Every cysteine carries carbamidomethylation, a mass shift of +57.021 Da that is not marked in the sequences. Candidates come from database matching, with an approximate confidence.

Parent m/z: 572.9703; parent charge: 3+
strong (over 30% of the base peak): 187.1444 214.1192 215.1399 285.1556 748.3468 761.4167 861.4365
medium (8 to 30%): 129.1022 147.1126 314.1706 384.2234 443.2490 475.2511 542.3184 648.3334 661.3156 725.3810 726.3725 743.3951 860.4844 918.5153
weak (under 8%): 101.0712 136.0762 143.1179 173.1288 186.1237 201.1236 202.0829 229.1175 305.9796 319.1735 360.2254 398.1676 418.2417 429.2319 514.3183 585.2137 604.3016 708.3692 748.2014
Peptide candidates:
* TLIDVNSLLSGEDNVK: confident
PTMs: none
Elemental formula: C73H125N19O28
Precursor mass error: -3.0 ppm
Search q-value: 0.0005
Species: Clostridioides difficile
Precursor neutral mass: 1715.889 Da
Order not fixed by the main ion series: T1-L2, I3-D4, N6-S7, N14-V15
Marked peaks: y1-H2O (129.1022), y1 (147.1126), int SL-CO (173.1288), int VN-CO (186.1237), a2 (187.1444), int SL (201.1236), int NS (202.0829), int VN (214.1192), b2 (215.1399), int ID (229.1175), y3 (360.2254), b4 (443.2490), y4 (475.2511), b5 (542.3184), y5 (604.3016), y6 (661.3156), b7-H2O (725.3810), b7-NH3 (726.3725), b7 (743.3951), y7 (748.3468), y8 (861.4365)

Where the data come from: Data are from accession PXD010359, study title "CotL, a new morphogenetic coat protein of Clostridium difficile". Sample from Clostridioides difficile 630. The sample: strain: 630; material: spores; extract: total spore proteins, urea 8 M. Protein digestion was performed with trypsin. Instrument = Q Exactive HF; fragmentation = HCD.